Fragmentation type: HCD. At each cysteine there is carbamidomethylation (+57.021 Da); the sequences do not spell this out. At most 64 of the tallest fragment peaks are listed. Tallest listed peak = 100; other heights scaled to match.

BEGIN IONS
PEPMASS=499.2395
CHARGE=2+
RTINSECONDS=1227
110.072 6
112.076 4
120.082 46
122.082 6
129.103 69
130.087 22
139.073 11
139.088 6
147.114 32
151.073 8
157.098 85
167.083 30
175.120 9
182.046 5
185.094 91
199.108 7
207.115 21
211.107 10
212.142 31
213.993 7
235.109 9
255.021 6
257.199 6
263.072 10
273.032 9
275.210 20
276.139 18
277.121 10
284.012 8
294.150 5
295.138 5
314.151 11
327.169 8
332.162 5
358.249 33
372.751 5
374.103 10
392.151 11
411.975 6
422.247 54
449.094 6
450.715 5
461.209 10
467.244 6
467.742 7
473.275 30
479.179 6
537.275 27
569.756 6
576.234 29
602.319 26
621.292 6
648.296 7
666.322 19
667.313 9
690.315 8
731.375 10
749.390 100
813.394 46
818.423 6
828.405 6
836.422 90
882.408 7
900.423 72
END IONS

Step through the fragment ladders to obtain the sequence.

The neutral mass calculated from the precursor m/z 499.2395 and charge 2+ is 996.464 Da.

Start at 19.018 (water plus a proton) and follow the y series from the C-terminus:
y1 147.114: +128.096 = K
y2 275.210: +128.096 = K
y3 422.247: +147.037 = M(+15.99)
y4 537.275: +115.028 = D
y5 666.322: +129.047 = E
y6 813.394: +147.072 = F
y7 900.423: +87.029 = S
Remainder from the last y ion to MH+: 97.05 = P

b ladder, starting at 1.007 for a proton, read from the N-terminus:
b2 185.094: +184.087 = a gap that fits P + S (order open)
b3 332.162: +147.068 = F
b4 461.209: +129.047 = E
b5 576.234: +115.025 = D
Final b -> MH+ less water: 403.23 = a gap, not read here

Peptide: PSFEDM[Oxidation]KK | calculated mass: 996.459 Da.

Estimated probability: 99%
Peaks accounted for:
120.082,imm. F
129.103,y1-H2O
130.087,y1-NH3
147.114,y1
157.098,a2
167.083,b2-H2O
185.094,b2
207.115,SF-CO internal
235.109,SF internal
257.199,y2-H2O
263.072,DM[Oxidation] internal
275.210,y2
276.139,M[Oxidation]K internal
277.121,FE internal
314.151,b3-H2O
332.162,b3
358.249,y3-CH4SO
392.151,FED internal
422.247,y3
450.715,y7++
461.209,b4
467.244,precursor-CH4SO++
467.742,precursor-CH4SO++ iso1
473.275,y4-CH4SO
479.179,SFED internal
537.275,y4
576.234,b5
602.319,y5-CH4SO
666.322,y5
749.390,y6-CH4SO
813.394,y6
836.422,y7-CH4SO
882.408,y7-H2O
900.423,y7